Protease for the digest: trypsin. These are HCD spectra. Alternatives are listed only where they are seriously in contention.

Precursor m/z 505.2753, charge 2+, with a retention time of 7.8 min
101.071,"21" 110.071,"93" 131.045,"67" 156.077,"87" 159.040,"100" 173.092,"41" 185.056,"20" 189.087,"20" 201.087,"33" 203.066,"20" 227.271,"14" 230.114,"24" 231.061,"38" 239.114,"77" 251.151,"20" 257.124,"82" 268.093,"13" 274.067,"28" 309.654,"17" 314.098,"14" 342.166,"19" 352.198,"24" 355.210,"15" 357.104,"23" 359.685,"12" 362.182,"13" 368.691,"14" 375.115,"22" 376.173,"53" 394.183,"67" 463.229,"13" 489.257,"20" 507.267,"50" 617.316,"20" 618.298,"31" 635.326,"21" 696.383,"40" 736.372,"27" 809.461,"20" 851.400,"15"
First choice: AELGGNIHAK
P(correct): 90%
Modified residues: none
Elemental formula: C43H72N14O14
Monoisotopic mass: 1008.5352 Da
Matched intensity: 18%
Bonds covered: 3 of 9
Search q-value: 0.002
Fragment ions:
- 110.071: imm H
- 173.092: a2+
- 201.087: b2+
- 355.210: y3+
- 696.383: y7+
- 809.461: y8+